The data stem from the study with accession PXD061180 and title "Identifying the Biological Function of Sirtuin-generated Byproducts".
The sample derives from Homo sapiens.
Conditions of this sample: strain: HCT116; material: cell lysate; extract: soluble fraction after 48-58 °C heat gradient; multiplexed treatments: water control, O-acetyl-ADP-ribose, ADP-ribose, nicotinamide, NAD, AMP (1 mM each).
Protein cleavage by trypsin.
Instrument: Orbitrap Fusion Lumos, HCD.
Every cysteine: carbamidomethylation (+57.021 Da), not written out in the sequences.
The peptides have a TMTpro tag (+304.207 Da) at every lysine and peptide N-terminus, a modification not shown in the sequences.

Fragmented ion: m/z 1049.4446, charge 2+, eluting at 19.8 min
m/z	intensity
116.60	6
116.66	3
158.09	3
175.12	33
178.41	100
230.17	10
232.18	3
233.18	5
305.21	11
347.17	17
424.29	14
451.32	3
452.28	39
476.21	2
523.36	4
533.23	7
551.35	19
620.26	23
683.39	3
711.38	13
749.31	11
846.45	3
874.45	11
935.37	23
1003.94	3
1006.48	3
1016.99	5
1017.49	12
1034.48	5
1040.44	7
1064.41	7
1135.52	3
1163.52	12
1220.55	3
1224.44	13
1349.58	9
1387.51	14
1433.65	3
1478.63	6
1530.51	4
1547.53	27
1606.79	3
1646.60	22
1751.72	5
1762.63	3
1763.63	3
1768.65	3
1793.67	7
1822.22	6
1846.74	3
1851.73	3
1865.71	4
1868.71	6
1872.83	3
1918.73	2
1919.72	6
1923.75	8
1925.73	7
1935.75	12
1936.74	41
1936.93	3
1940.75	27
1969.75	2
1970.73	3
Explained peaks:
175.12: y1 +R
347.17: y3 +GD
476.21: y4 +E
533.23: y5 +G
620.26: y6 +S
749.31: y7 +E
935.37: y9 +GE
1064.41: y10 +E
1224.44: y11 +C
1387.51: y12 +Y
1547.53: y13 +C
1646.60: y14 +V
452.28: b1 +F
551.35: b2 +V
711.38: b3 +C
874.45: b4 +Y
1034.48: b5 +C
1163.52: b6 +E
1220.55: b7 +G
1349.58: b8 +E
1478.63: b9 +E
1751.72: b12 +SGE
158.09: y1-NH3
1530.51: y13-NH3
424.29: a1
523.36: a2
683.39: a3
846.45: a4
1006.48: a5
1135.52: a6
1040.44: parent-H2O²⁺
305.21: cleaved tag
Call: FVCYCEGEESGEGDR
Assignment confidence: confident
Molecular formula: C80[13C]7H129N21[15N]2O33S2
Precursor mass error: +0.3 ppm
Share of listed intensity explained: 55%
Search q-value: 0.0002
Protein match: Protein PAXX (PAXX, Q9BUH6)
Location: 20-34
Precursor neutral mass: 2096.875 Da